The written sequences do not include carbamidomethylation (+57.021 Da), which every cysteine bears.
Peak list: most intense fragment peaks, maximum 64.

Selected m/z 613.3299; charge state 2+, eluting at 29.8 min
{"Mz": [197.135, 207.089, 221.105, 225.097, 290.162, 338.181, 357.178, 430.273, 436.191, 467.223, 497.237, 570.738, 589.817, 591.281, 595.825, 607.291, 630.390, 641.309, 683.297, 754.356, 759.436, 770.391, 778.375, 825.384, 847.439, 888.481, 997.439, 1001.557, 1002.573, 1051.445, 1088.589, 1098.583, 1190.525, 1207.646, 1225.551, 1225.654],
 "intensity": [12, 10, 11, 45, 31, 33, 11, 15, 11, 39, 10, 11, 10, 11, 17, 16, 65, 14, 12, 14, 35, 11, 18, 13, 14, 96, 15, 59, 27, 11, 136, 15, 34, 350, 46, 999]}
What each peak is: 207.089 b2-H2O, 225.097 b2, 338.181 b3, 430.273 y4, 467.223 b4, 630.390 y6, 683.297 b6, 759.436 y7, 778.375 b7-H2O, 888.481 y8, 1001.557 y9, 1088.589 y10, 1225.654 precursor
Candidates, best first: {"HSLEESLIAAR": 0.99}
Mods: none
Molecular formula: C52H88N16O18
Theoretical neutral mass: 1224.6463 Da
Precursor error: -0.8 ppm
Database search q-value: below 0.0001
Neutral mass: 1224.645 Da

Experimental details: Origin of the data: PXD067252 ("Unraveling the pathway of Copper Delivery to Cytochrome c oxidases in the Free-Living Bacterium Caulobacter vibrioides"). The specimen is from Caulobacter vibrioides NA1000. Sample details: strain: NA1000; material: whole cells. Digested with trypsin. The spectra were recorded on timsTOF Pro.